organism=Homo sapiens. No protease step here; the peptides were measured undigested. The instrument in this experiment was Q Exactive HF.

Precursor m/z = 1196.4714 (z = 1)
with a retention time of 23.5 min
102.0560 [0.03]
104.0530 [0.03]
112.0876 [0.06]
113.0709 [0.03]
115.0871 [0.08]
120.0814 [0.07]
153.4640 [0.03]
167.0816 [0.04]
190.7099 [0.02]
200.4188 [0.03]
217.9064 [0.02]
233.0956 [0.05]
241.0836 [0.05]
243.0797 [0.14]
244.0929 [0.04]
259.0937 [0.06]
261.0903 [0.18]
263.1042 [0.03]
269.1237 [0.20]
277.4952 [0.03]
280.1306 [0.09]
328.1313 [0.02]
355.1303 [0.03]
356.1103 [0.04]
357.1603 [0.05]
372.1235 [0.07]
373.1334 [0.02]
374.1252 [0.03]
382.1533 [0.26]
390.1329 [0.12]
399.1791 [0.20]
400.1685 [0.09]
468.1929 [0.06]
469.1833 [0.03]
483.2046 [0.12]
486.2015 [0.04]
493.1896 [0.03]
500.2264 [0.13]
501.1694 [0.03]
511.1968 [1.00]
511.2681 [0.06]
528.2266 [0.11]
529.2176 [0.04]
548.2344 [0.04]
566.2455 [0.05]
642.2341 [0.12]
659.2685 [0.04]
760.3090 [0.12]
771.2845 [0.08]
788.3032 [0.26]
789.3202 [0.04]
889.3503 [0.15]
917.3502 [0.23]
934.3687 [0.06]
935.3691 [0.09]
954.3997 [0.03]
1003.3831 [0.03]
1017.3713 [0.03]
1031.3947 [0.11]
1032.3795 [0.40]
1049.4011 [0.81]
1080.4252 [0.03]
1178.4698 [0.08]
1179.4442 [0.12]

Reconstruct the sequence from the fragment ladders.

The precursor m/z of 1196.4714 at charge 1+ translates to a neutral mass of 1195.464 Da.

For the b series, read from the N-terminus and start from a proton (1.007):
b 243.0797: +242.0724 = a gap, not read here
b 399.1791: +156.0994 = R
b 528.2266: +129.0475 = E
b 659.2685: +131.0419 = M
b 788.3032: +129.0347 = E
b 917.3502: +129.0470 = E
b 1031.3947: +114.0445 = N
The whole peptide (MH+ - H2O) lies 147.07 above the last b ion, matching F

Partial sequence: [242.0724 Da]REMEENF.

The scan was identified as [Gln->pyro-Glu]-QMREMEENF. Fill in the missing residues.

Gap 242.0724 -> [Gln->pyro-Glu]-QM (242.073)
Peptide mass: 1195.464 Da (calculated).

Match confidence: almost certain
Annotation:
- Imm-E, 102.0560
- Imm-M, 104.0530
- Imm-R-NH3, 112.0876
- Imm-F, 120.0814
- b2, 243.0797
- y2, 280.1306
- int(EME-H2O), 372.1235
- int(EEN), 373.1334
- int(EME), 390.1329
- b3, 399.1791
- a4, 500.2264
- b4-NH3, 511.1968
- b4, 528.2266
- int(MREM), 548.2344
- b5-NH3, 642.2341
- b5, 659.2685
- a6, 760.3090
- b6-NH3, 771.2845
- b6, 788.3032
- a7, 889.3503
- b7, 917.3502
- y7, 954.3997
- b8, 1031.3947
- precursor-H2O, 1178.4698
- precursor-NH3, 1179.4442